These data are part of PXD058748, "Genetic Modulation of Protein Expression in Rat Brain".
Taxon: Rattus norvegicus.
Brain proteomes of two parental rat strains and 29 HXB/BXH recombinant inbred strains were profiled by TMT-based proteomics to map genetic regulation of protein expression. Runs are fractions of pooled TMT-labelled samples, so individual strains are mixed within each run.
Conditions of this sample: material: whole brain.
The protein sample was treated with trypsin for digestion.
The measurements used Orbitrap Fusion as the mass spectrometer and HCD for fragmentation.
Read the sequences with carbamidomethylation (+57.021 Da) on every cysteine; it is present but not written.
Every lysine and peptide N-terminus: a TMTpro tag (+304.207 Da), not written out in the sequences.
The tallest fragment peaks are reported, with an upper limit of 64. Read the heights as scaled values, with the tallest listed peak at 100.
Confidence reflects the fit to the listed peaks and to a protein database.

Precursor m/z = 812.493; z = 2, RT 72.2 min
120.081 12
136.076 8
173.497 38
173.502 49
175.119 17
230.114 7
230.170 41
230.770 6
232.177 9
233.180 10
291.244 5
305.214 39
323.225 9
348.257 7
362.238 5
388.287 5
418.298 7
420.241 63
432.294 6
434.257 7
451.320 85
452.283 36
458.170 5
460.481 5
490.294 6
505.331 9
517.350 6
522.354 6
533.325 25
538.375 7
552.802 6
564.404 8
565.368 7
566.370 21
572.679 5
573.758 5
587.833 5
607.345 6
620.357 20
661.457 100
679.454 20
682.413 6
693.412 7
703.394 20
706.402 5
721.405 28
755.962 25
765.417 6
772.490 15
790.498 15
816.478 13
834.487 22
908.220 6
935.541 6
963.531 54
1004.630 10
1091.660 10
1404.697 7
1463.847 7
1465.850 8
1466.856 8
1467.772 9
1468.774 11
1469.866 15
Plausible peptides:
- DLSTIEPLK, 0.50
- DISTLEPLK, 0.50
The I/L forms fit the peaks equally well.
Precursor neutral mass: 1622.971 Da
Fragment assignments (best match): whole tag (305.214) | b1 (420.241) | y1 (451.320) | a2 (505.331) | b2 (533.325) | y2 (564.404) | b3 (620.357) | y3 (661.457) | a4 (693.412) | b4-H2O (703.394) | b4 (721.405) | y4-H2O (772.490) | y4 (790.498) | b5-H2O (816.478) | b5 (834.487) | a6 (935.541) | b6 (963.531) | y6 (1004.630) | y7 (1091.660)